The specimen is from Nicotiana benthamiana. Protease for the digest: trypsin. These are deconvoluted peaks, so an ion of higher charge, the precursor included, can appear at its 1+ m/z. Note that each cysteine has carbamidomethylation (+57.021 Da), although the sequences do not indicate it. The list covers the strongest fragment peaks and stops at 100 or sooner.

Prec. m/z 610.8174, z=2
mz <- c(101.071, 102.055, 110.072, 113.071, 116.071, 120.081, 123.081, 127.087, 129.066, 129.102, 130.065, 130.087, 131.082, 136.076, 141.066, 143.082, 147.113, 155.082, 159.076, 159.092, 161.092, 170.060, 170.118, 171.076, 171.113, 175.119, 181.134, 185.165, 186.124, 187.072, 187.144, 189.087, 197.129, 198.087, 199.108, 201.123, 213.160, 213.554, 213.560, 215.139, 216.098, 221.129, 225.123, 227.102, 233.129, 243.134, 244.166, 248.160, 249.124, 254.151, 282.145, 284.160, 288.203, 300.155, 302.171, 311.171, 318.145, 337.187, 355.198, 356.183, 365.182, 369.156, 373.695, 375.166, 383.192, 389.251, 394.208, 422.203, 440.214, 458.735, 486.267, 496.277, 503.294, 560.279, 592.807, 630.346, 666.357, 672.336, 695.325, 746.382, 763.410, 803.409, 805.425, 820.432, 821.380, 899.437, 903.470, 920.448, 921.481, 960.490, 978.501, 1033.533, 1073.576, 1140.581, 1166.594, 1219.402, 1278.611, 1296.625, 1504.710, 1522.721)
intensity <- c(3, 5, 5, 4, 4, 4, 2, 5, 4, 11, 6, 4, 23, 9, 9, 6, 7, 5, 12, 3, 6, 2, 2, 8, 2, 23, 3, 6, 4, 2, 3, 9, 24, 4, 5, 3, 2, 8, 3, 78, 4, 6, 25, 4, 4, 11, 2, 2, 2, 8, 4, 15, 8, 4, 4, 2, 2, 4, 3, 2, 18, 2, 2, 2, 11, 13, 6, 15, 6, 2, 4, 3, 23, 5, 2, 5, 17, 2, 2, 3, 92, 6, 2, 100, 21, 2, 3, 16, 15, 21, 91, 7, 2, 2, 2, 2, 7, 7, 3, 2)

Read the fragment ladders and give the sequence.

Precursor neutral mass is 1219.620 Da (m/z 610.8174, charge state 2+).

The y-ion series, read from the C-terminus, with a start of 19.018 (water plus a proton):
y1 175.119: +156.101 = R
y2 288.203: +113.084 = L/I
y3 389.251: +101.048 = T
y4 503.294: +114.043 = N
y5 666.357: +163.063 = Y
y6 763.410: +97.053 = P
y7 820.432: +57.022 = G
y8 921.481: +101.049 = T
y9 978.501: +57.020 = G
Step from the final y ion to the whole peptide (MH+): 242.13 = perhaps E + L/I, or K + N (order unknown)

b ladder as read from the N-terminus, with a proton (1.007) as the base:
b2 243.134: +242.127 = perhaps E + L/I, or K + N (order unknown)
b3 300.155: +57.021 = G

From these steps alone: (242.127 Da)GTGPYNTLR. L stands for leucine or isoleucine, which have the same mass.

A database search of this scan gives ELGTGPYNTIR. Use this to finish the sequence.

Gap 242.127 -> EL (242.127)
Calculated mass 1219.620 Da; observed 1219.620 Da.

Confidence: secure, 99%
Peak assignments: y1 +R 175.119 | y2 +I 288.203 | y3 +T 389.251 | y4 +N 503.294 | y5 +Y 666.357 | y6 +P 763.410 | y7 +G 820.432 | y8 +T 921.481 | y9 +G 978.501 | b2 +EL 243.134 | b3 +G 300.155 | y4-NH3 486.267 | y6-NH3 746.382 | y6-NH3 2+ 373.695 | y7-NH3 803.409 | y8-H2O 903.470 | y9-H2O 960.490 | y10-H2O 1073.576 | b2-H2O 225.123 | b3-H2O 282.145 | b4-H2O 383.192 | b5-H2O 440.214 | a1 102.055 | a2 215.139 | int GP-CO 127.087 | int GT-CO 131.082 | int GT-H2O 141.066 | int GP 155.082 | int GT 159.076 | int LG 171.113 | int NT-H2O 198.087 | int NT 216.098 | int GPY 318.145 | int PYN 375.166 | Y immonium 136.076